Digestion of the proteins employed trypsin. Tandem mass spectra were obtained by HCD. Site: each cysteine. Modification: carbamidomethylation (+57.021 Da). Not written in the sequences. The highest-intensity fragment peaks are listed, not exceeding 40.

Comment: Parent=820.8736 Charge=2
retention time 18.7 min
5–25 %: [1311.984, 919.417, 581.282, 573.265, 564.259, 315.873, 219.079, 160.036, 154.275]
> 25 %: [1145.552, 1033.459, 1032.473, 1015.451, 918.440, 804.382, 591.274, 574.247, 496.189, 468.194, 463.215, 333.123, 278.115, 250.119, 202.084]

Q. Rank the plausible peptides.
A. MSNYINNNVQDNSK [confident, 99%]

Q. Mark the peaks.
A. internal-SN (202.084); b2 (219.079); internal-NY-CO (250.119); internal-NY (278.115); b3 (333.123); y4 (463.215); a4 (468.194); b4 (496.189); y5-H2O (573.265); y5-NH3 (574.247); y5 (591.274); y7 (804.382); y8 (918.440); y9-NH3 (1015.451); y9 (1032.473); y10 (1145.552)